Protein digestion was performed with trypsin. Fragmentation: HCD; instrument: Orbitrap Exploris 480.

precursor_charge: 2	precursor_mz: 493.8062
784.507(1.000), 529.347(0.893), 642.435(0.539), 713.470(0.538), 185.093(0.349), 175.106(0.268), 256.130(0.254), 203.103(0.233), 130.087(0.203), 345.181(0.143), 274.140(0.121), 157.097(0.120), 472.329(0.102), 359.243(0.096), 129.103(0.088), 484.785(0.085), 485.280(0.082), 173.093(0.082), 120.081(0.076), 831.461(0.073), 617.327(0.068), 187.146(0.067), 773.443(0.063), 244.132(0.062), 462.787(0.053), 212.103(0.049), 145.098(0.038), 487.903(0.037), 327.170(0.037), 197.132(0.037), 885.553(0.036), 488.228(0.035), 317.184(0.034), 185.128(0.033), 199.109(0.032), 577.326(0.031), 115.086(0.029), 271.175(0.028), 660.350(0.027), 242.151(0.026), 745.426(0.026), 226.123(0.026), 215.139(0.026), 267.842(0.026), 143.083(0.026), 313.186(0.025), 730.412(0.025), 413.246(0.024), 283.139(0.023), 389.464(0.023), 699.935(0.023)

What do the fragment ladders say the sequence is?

Neutral mass 985.598 Da (precursor m/z 493.8062, 2+).

Beginning at water plus a proton (19.018), read the y ions from the C-terminus:
y? 359.243: +340.225 = unidentified residues
y? 472.329: +113.086 = L/I
y? 529.347: +57.018 = G
y? 642.435: +113.088 = L/I
y? 713.470: +71.035 = A
y? 784.507: +71.037 = A
y? 885.553: +101.046 = T
From the last y ion to the intact peptide (MH+): 101.05 = T

For the b series, read from the N-terminus and start from a proton (1.007):
b2 203.103: +202.096 = a gap, perhaps A + M, or C + V, or T + T
b3 274.140: +71.037 = A
b4 345.181: +71.041 = A

These singly charged ions give only part of the sequence: TTAALGL[gap 340.225]. Read L as L or I.

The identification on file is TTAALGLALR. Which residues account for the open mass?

- ALR: calculated 340.222, observed 340.225
Total: 985.592 Da calculated, 985.598 Da from the precursor.

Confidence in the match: 0.99
Interpreted peaks: 115.086 -> internal-AA-CO; 143.083 -> internal-AA; 145.098 -> internal-TA-CO; 173.093 -> internal-TA; 175.106 -> a2; 185.093 -> b2-H2O; 185.128 -> internal-AL; 203.103 -> b2; 242.151 -> internal-ALG; 244.132 -> internal-TAA; 256.130 -> b3-H2O; 271.175 -> y2-NH3; 274.140 -> b3; 313.186 -> internal-AALG; 317.184 -> a4; 327.170 -> b4-H2O; 345.181 -> b4; 359.243 -> y3; 472.329 -> y4; 529.347 -> y5; 642.435 -> y6; 713.470 -> y7; 784.507 -> y8; 885.553 -> y9